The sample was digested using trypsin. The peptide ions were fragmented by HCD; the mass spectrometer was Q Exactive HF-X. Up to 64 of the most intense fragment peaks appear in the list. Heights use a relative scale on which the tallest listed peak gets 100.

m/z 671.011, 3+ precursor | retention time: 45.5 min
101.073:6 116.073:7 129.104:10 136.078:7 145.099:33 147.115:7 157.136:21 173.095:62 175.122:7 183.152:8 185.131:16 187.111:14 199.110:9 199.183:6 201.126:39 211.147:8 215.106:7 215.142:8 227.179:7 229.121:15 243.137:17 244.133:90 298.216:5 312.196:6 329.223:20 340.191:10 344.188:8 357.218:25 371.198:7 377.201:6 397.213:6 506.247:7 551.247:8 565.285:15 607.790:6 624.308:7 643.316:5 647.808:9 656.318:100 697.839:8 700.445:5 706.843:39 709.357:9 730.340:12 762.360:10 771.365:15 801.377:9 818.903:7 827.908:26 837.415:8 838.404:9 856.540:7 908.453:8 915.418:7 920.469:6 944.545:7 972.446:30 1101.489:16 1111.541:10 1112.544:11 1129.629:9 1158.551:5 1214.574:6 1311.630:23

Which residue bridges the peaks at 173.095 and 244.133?
The residue mass of alanine (A) is 71.037, which matches the gap of 71.038.

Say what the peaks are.
145.099  a(2)
173.095  b(2)
175.122  y(1)
183.152  int PL-CO
199.110  int TP
199.183  int IL-CO
211.147  int PL
215.142  int LE-CO
227.179  int IL
243.137  int LE
244.133  b(3)
298.216  int AIL
312.196  int TPL
329.223  a(4)
340.191  int PLE
344.188  int LET
357.218  b(4)
377.201  y(3)
397.213  int PLEG
506.247  y(4)
551.247  y(10)++
607.790  y(11)++
647.808  y(12)-NH3++
656.318  y(12)++
697.839  y(13)-H2O++
706.843  y(13)++
730.340  y(6)
762.360  y(14)-H2O++
771.365  y(14)++
801.377  y(7)
818.903  y(15)-H2O++
827.908  y(15)++
915.418  y(8)
972.446  y(9)
1101.489  y(10)
1214.574  y(11)
1311.630  y(12)

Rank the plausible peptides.
1. TAAILETPLEGNASHEMAR (secure)
Apparently also in the isolation window: IASYAQGFAQMR, 2+, precursor 671.84. Ions: b(2) 185.131, y(6) 709.357, y(7) 837.415, y(8) 908.453, y(10) 1158.551